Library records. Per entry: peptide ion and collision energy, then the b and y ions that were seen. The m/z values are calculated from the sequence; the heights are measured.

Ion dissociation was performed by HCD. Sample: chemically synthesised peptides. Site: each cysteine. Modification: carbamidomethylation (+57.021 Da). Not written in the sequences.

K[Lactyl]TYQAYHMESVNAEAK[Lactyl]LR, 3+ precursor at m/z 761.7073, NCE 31
175.12; 76 (y1)
288.20; 48 (y2)
302.17; 100 (b2)
380.22; 3 (y6²⁺)
414.20; 10 (b6²⁺)
465.23; 15 (b3)
482.73; 14 (b7²⁺)
488.32; 8 (y3)
530.29; 9 (y9²⁺)
559.36; 39 (y4)
593.29; 37 (b4)
612.77; 24 (b9²⁺)
656.29; 37 (b10²⁺)
664.33; 31 (b5)
688.40; 85 (y5)
705.82; 10 (b11²⁺)
728.86; 12 (y12²⁺)
759.44; 43 (y6)
810.40; 24 (y13²⁺)
845.91; 34 (y14²⁺)
873.48; 81 (y7)
909.94; 4 (y15²⁺)
964.45; 4 (b7)
972.55; 21 (y8)
991.48; 50 (y16²⁺)
1059.58; 37 (y9)
1095.49; 4 (b8)
1188.62; 41 (y10)
1224.54; 5 (b9)
1311.57; 15 (b10)
1319.66; 29 (y11)
1410.64; 16 (b11)
1456.72; 2 (y12)
1619.78; 12 (y13)

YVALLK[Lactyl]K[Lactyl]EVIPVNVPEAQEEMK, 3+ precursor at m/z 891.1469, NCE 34
147.11; 9 (y1)
263.14; 11 (b2)
278.15; 4 (y2)
334.18; 11 (b3)
407.20; 3 (y3)
447.26; 5 (b4)
481.22; 17 (y8²⁺)
536.24; 5 (y4)
545.31; 2 (b8²⁺)
560.34; 6 (b5)
664.30; 4 (y5)
685.83; 2 (y12²⁺)
735.33; 17 (y6)
760.46; 13 (b6)
864.38; 7 (y7)
960.58; 10 (b7)
961.43; 100 (y8)
1060.50; 7 (y9)
1089.62; 18 (b8)
1174.54; 16 (y10)
1188.69; 12 (b9)
1273.61; 2 (y11)
1301.77; 4 (b10)
1370.66; 27 (y12)

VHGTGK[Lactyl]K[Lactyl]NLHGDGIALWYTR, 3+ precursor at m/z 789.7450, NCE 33
175.12; 35 (y1)
237.13; 100 (b2)
276.17; 6 (y2)
294.16; 16 (b3)
395.20; 4 (b4)
439.23; 15 (y3)
452.23; 2 (b5)
483.75; 4 (b8²⁺)
608.83; 4 (b10²⁺)
625.31; 19 (y4)
644.83; 17 (y11²⁺)
652.34; 6 (b6)
701.37; 4 (y12²⁺)
738.39; 15 (y5)
758.39; 9 (y13²⁺)
809.43; 31 (y6)
815.42; 7 (b15²⁺)
852.46; 7 (b7)
858.45; 10 (y14²⁺)
922.51; 8 (y7)
958.50; 4 (y15²⁺)
966.50; 8 (b8)
979.54; 40 (y8)
987.02; 14 (y16²⁺)
1037.54; 15 (y17²⁺)
1066.05; 64 (y18²⁺)
1079.58; 7 (b9)
1094.56; 14 (y9)
1134.58; 7 (y19²⁺)
1151.58; 96 (y10)
1288.64; 46 (y11)
1401.73; 9 (y12)
1515.77; 14 (y13)
1715.89; 4 (y14)

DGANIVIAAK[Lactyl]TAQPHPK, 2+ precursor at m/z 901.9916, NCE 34
147.11; 7 (y1)
173.06; 7 (b2)
244.09; 23 (b3)
244.17; 32 (y2)
358.14; 56 (b4)
381.22; 6 (y3)
471.22; 48 (b5)
478.28; 55 (y4)
570.29; 24 (b6)
606.34; 4 (y5)
666.89; 2 (y12²⁺)
677.37; 13 (y6)
683.37; 8 (b7)
754.41; 7 (b8)
778.42; 29 (y7)
978.54; 30 (y8)
1049.57; 57 (y9)
1120.61; 97 (y10)
1233.69; 100 (y11)
1332.76; 67 (y12)
1445.85; 7 (y13)

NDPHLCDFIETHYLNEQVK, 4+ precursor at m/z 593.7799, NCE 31
147.11; 54 (y1)
230.08; 27 (b2)
246.18; 14 (y2)
289.14; 2 (b5²⁺)
309.17; 1 (y5²⁺)
327.13; 5 (b3)
369.16; 1 (b6²⁺)
374.24; 10 (y3)
426.67; 1 (b7²⁺)
447.24; 3 (y7²⁺)
464.19; 2 (b4)
503.28; 10 (y4)
515.77; 24 (y8²⁺)
548.24; 1 (b13³⁺)
566.29; 36 (y9²⁺)
577.27; 9 (b5)
617.33; 22 (y5)
630.81; 90 (y10²⁺)
682.66; 23 (y16³⁺)
687.36; 100 (y11²⁺)
715.01; 34 (y17³⁺)
730.41; 33 (y6)
740.32; 3 (b12²⁺)
753.36; 5 (y18³⁺)
760.89; 25 (y12²⁺)
818.40; 15 (y13²⁺)
852.33; 5 (b7)
893.47; 61 (y7)
898.42; 10 (y14²⁺)
935.41; 2 (b15²⁺)
954.96; 6 (y15²⁺)
999.40; 1 (b8)
1030.53; 15 (y8)
1112.48; 2 (b9)
1113.50; 8 (b18²⁺)
1129.53; 3 (y18²⁺)
1131.58; 10 (y9)
1260.62; 5 (y10)
1373.71; 1 (y11)
1520.77; 1 (y12)

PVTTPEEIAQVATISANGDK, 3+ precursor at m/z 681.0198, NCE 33
147.11; 7 (y1)
197.13; 14 (b2)
262.14; 4 (y2)
298.18; 7 (b3)
319.16; 12 (y3)
399.22; 17 (b4)
433.20; 23 (y4)
496.28; 3 (b5)
504.24; 25 (y5)
591.27; 84 (y6)
625.32; 12 (b6)
704.36; 36 (y7)
754.36; 80 (b7)
773.39; 9 (y15²⁺)
805.41; 62 (y8)
867.45; 37 (b8)
876.44; 100 (y9)
938.48; 19 (b9)
975.51; 36 (y10)
1066.54; 34 (b10)
1103.57; 12 (y11)
1165.61; 3 (b11)
1174.61; 6 (y12)

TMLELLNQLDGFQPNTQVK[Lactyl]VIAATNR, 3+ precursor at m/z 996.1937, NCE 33
175.12; 51 (y1)
233.10; 24 (b2)
289.16; 17 (y2)
390.21; 30 (y3)
461.25; 36 (y4)
475.22; 16 (b4)
532.28; 50 (y5)
588.31; 15 (b5)
645.37; 63 (y6)
742.41; 15 (y13²⁺)
744.44; 62 (y7)
815.43; 11 (b7)
944.55; 100 (y8)
1043.62; 49 (y9)
1171.68; 22 (y10)
1272.73; 16 (y11)
1386.77; 12 (y12)
1483.82; 57 (y13)

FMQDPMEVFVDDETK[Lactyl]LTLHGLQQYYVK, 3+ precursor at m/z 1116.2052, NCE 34
147.11; 39 (y1)
246.18; 36 (y2)
279.12; 67 (b2)
407.17; 22 (b3)
409.24; 57 (y3)
522.20; 49 (b4)
572.31; 34 (y4)
700.37; 23 (y5)
828.43; 29 (y6)
941.51; 24 (y7)
998.53; 100 (y8)
1004.52; 19 (y16²⁺)
1062.04; 35 (y17²⁺)
1135.59; 96 (y9)
1185.10; 32 (y19²⁺)
1248.67; 41 (y10)
1349.72; 83 (y11)
1462.81; 43 (y12)
1662.92; 24 (y13)

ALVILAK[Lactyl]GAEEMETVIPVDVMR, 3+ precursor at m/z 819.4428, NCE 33
175.12; 9 (y1)
185.13; 14 (b2)
284.20; 23 (b3)
306.16; 2 (y2)
358.69; 11 (y6²⁺)
397.28; 16 (b4)
405.23; 14 (y3)
510.36; 7 (b5)
520.25; 8 (y4)
581.40; 7 (b6)
584.33; 1 (b11²⁺)
619.32; 5 (y5)
716.38; 100 (y6)
781.52; 9 (b7)
829.46; 42 (y7)
838.54; 4 (b8)
909.58; 5 (b9)
928.53; 14 (y8)
1029.58; 14 (y9)
1038.62; 5 (b10)
1141.60; 1 (b21²⁺)
1158.62; 7 (y10)
1167.66; 7 (b11)
1289.66; 3 (y11)
1298.70; 1 (b12)
1418.70; 1 (y12)
1547.74; 1 (y13)
1675.80; 1 (y15)

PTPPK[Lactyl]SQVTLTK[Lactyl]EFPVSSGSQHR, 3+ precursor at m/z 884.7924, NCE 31
175.12; 24 (y1)
199.11; 15 (b2)
264.14; 1 (y4²⁺)
296.16; 2 (b3)
336.16; 1 (y6²⁺)
429.21; 7 (y8²⁺)
477.74; 23 (y9²⁺)
551.28; 13 (y10²⁺)
561.31; 2 (b10²⁺)
584.29; 7 (y5)
593.33; 2 (b5)
671.32; 10 (y6)
680.36; 1 (b6)
715.85; 3 (y12²⁺)
758.35; 27 (y7)
766.38; 4 (y13²⁺)
776.42; 4 (b13²⁺)
808.42; 6 (b7)
822.92; 3 (y14²⁺)
857.42; 21 (y8)
954.48; 100 (y9)
991.53; 2 (b17²⁺)
1008.54; 1 (b9)
1030.52; 5 (y18²⁺)
1063.55; 8 (b19²⁺)
1101.54; 11 (y10)
1121.62; 4 (b10)
1179.11; 3 (y20²⁺)
1222.67; 2 (b11)
1227.63; 6 (y21²⁺)
1230.59; 7 (y11)
1430.70; 3 (y12)
1551.83; 1 (b13)
1844.95; 1 (y16)